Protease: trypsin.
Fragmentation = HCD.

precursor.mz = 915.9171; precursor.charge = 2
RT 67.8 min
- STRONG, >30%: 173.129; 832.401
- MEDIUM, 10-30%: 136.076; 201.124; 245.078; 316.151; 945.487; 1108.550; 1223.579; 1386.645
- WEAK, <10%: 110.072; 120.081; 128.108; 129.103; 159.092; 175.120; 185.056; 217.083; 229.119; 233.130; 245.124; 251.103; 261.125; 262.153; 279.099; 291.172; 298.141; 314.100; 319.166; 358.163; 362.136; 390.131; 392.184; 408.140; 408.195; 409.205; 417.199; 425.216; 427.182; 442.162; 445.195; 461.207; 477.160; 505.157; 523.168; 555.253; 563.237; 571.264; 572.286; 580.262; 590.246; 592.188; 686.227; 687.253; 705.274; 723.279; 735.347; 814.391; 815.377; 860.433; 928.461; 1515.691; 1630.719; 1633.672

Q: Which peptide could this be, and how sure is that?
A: SIDEYDYLPYFYSR
Conf.: 99%
Lower-ranked matches: nothing close

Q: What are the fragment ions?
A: 120.081 imm F, 136.076 imm Y, 173.129 a2, 175.120 y1, 201.124 b2, 217.083 int DE-CO, 229.119 int ID, 233.130 int PY-CO, 245.078 int DE, 245.124 y2-NH3, 251.103 int YS, 261.125 int PY, 262.153 y2, 279.099 int YD, 298.141 b3-H2O, 316.151 b3, 358.163 int IDE, 390.131 int DEY-H2O, 392.184 int DYL, 408.140 int DEY, 408.195 int PYF, 417.199 a4, 425.216 y3, 427.182 b4-H2O, 442.162 int YDY, 445.195 b4, 523.168 int DEYD, 555.253 y4-NH3, 572.286 y4, 590.246 b5-H2O, 705.274 b6-H2O, 723.279 b6, 735.347 y5, 814.391 y6-H2O, 815.377 y6-NH3, 832.401 y6, 928.461 y7-NH3, 945.487 y7, 1108.550 y8, 1223.579 y9, 1386.645 y10, 1515.691 y11, 1630.719 y12

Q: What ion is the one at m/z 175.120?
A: m/z 175.120 is identified as y1, representing the last residue (R), charge 1+.

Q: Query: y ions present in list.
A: y1, y2, y3, y4, y5, y6, y7, y8, y9, y10, y11 and y12.

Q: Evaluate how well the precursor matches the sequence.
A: Error +2.6 ppm vs. calculated m/z 915.9147.